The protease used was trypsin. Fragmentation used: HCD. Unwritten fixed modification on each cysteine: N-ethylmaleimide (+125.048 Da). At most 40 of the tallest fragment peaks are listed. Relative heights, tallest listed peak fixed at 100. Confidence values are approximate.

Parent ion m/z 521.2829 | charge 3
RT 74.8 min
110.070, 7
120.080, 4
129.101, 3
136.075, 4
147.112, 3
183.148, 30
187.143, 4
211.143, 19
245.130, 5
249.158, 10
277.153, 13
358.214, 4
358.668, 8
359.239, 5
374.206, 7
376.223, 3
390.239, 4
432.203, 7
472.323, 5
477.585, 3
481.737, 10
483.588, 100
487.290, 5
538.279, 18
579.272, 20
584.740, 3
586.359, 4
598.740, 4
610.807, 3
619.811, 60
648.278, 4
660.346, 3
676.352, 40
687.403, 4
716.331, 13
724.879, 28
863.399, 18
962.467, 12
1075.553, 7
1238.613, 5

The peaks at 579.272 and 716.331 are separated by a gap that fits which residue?
The residue mass of histidine (H) is 137.059, which matches the gap of 137.059.

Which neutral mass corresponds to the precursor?
1560.827 Da. Working: subtract the proton mass 1.00728 from the m/z, then multiply by 3.

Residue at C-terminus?
Lysine [K].

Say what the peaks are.
147.11 (y_1), 579.27 (y_7), 716.33 (y_8), 358.67 (y_8^2), 863.40 (y_9), 432.20 (y_9^2), 962.47 (y_10), 481.74 (y_10^2), 1075.55 (y_11), 538.28 (y_11^2), 1238.61 (y_12), 619.81 (y_12^2), 676.35 (y_13^2), 724.88 (y_14^2), 483.59 (y_14^3), 211.14 (b_2), 487.29 (b_4), 129.10 (y_1-H2O), 610.81 (y_12-H2O^2), 183.15 (a_2), 249.16 (internal-IY-CO), 277.15 (internal-IY), 374.21 (internal-PIY), 376.22 (internal-YLV), 390.24 (internal-IYL), 586.36 (internal-PIYLV), 110.07 (Imm-H), 120.08 (Imm-F), 136.08 (Imm-Y)

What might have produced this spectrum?
LPIYLVFHGGSGSSK
Conf.: 0.99
Other contenders: none